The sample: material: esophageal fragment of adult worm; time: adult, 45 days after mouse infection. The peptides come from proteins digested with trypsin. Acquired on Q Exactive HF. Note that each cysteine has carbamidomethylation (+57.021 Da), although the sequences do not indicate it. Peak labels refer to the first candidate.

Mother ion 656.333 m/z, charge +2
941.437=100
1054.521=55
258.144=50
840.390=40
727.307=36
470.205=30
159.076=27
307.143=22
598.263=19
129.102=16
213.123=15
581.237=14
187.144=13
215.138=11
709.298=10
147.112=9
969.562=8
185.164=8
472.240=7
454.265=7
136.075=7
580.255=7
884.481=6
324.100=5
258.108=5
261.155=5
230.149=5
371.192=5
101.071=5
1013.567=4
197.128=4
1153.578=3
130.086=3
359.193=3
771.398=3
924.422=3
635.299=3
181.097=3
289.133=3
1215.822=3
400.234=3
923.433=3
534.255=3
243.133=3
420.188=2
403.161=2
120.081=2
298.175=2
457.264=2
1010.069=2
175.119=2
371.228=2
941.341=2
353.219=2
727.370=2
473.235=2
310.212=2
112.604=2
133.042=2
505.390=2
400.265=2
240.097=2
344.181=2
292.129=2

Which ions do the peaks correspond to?
101.071 immonium Q
129.102 y1-H2O
130.086 y1-NH3
133.042 immonium C(cam)
136.075 immonium Y
147.112 y1
159.076 b2
187.144 internal-IT-CO
197.128 internal-IT-H2O
215.138 internal-IT
230.149 a3
240.097 internal-EQ-H2O
243.133 internal-LE
258.108 internal-EQ
258.144 b3
289.133 y2-H2O
292.129 internal-QY
307.143 y2
324.100 internal-YC
344.181 internal-TLE
353.219 b4-H2O
371.192 internal-LEQ
371.228 b4
454.265 b5-H2O
457.264 internal-ITLE
470.205 y3
472.240 internal-TLEQ
534.255 internal-LEQY
580.255 y4-H2O
581.237 y4-NH3
598.263 y4
709.298 y5-H2O
727.307 y5
840.390 y6
923.433 y7-H2O
941.437 y7
1054.521 y8
1153.578 y9

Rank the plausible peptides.
TGVITLEQYCK (prob. 99%)

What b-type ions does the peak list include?
b2, b3 and b4.

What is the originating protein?
Putative tegumental protein; Tegumental antigen (A0A3Q0KHY3), residues 72 to 82; it is shared, with other genes numbering 1.